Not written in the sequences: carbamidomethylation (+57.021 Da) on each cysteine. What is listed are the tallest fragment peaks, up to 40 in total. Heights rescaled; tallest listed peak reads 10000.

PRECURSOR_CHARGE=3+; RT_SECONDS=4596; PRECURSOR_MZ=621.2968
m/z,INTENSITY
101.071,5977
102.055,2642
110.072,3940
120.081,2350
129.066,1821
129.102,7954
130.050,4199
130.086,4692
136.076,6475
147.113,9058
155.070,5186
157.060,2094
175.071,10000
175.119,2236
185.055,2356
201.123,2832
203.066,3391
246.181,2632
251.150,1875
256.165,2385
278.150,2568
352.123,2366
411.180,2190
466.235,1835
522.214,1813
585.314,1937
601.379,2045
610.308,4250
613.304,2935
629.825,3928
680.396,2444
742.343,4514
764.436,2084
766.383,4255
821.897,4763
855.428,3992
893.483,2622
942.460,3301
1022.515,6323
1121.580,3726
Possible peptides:
#1 DSQCLHVEEYQNLVK (near certain, 99%)
Modifications: only the fixed ones; Chemical formula: C79H124N22O28S; Precursor error: +0.5 ppm; Share of listed intensity explained: 60%; Bond coverage: 8 of 14; Protein: Polyamine-modulated factor 1-binding protein 1 (PMFBP1, Q8TBY8); Position in protein: 316-330; Observed mass: 1860.869 Da; Residues whose order the peaks leave open: D1-S2, C4-L5, Y10-L13
Ions assigned: 147.113: y1 | 246.181: y2 | 764.436: y6 | 1022.515: y8 | 1121.580: y9 | 629.825: y10 2+ | 766.383: y12 2+ | 203.066: b2 | 129.102: y1-H2O | 130.086: y1-NH3 | 821.897: y13-NH3 2+ | 185.055: b2-H2O | 175.071: a2 | 251.150: int LH | 411.180: int CLH | 101.071: imm(Q) | 102.055: imm(E) | 110.072: imm(H) | 136.076: imm(Y)

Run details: Organism of origin: Homo sapiens. Recorded for this sample: material: ejaculated spermatozoa. For digestion, trypsin was used. Fragmentation by HCD.